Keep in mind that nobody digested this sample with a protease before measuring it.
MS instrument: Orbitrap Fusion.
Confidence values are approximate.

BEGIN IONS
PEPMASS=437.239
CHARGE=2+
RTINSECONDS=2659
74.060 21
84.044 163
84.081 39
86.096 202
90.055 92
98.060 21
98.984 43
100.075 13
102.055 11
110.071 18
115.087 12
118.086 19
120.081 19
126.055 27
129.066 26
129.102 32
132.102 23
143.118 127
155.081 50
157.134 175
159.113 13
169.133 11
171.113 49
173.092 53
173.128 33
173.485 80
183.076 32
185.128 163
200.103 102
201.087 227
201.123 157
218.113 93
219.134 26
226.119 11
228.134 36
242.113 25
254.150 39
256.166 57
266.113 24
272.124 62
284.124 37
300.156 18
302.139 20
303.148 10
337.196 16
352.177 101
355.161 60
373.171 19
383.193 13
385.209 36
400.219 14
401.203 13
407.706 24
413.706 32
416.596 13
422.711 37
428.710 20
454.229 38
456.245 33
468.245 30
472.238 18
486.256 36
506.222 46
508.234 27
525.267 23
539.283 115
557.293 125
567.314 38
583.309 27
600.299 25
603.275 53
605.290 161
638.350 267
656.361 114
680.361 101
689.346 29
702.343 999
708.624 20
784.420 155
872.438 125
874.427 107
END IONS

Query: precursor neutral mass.
872.463 Da [(m/z − 1.00728) × 2].

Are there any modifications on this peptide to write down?
No, nothing to report.

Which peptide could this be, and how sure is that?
{"ALAEATVQA": "99%"}

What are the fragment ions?
imm(T) = 74.060; imm(E-H2O) = 84.044; imm(L/I) = 86.096; y1+ = 90.055; imm(E) = 102.055; a2+ = 157.134; b2+ = 185.128; y2-H2O+ = 200.103; y2-NH3+ = 201.087; y2+ = 218.113; b3+ = 256.166; internal AEA = 272.124; y3-NH3+ = 300.156; internal AEAT = 373.171; b4+ = 385.209; y4-H2O+ = 400.219; y4-NH3+ = 401.203; b5+ = 456.245; y5-NH3+ = 472.238; b6-H2O+ = 539.283; b6+ = 557.293; y6-H2O+ = 600.299; b7-H2O+ = 638.350; b7+ = 656.361; y7+ = 689.346; b8+ = 784.420

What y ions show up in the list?
y1, y2 and y7.

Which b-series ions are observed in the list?
b2, b3, b4, b5, b6, b7 and b8.

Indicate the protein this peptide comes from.
Intermembrane lipid transfer protein VPS13A (VPS13A, Q96RL7), residues 1181 to 1189.

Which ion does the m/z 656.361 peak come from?
m/z 656.361 is b7+: the first 7 residues (ALAEATV), charge 1+.